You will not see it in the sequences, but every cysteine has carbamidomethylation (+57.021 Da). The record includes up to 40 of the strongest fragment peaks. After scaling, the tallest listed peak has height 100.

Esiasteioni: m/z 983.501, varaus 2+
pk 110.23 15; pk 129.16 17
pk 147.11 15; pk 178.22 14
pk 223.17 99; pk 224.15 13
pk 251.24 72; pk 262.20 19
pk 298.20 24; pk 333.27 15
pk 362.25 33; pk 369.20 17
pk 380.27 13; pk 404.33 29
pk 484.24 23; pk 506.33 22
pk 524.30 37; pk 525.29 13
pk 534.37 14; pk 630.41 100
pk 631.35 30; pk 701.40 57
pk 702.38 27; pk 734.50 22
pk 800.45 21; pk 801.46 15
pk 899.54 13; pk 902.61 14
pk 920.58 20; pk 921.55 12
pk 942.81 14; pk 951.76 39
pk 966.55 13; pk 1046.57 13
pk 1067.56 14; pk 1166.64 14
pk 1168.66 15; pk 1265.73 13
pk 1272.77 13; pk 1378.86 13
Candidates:
#1 HIEGSPISVM(+15.99)VVAPEAADK	almost certain, 99%
Mods: oxidation on M10
Share of listed intensity explained: 77%
Protein: Calponin-homology (CH) domain-containing protein (A0A913WYH0)
Protein positions: 2538-2556
Measured neutral mass: 1964.987 Da
Order not fixed by the main ion series: H1-I2, G4-S5, P6-I7, S8-V9, P14-E15
Interpreted peaks: 129.16 is y1-H2O; 147.11 is y1; 223.17 is a2; 251.24 is b2; 262.20 is y2; 333.27 is y3; 362.25 is b3-H2O; 380.27 is b3; 404.33 is y4; 506.33 is b5-H2O; 524.30 is b5; 525.29 is b5 M+1; 534.37 is b10 2+; 630.41 is y6; 631.35 is y6 M+1; 701.40 is y7; 702.38 is y7 M+1; 734.50 is b7; 800.45 is y8; 899.54 is y9; 902.61 is b9-H2O; 920.58 is b9; 921.55 is b9 M+1; 1046.57 is y10; 1067.56 is b10; 1166.64 is b11; 1265.73 is b12

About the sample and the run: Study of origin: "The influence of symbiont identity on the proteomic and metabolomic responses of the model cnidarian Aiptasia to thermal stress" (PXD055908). Sampled organism(s): Exaiptasia diaphana. The sample: material: host tissue fraction (symbionts removed). Proteolysis: trypsin. Fragmentation: HCD; instrument: Orbitrap Fusion Lumos. Fragment masses are of low resolution, good to about 0.5 m/z.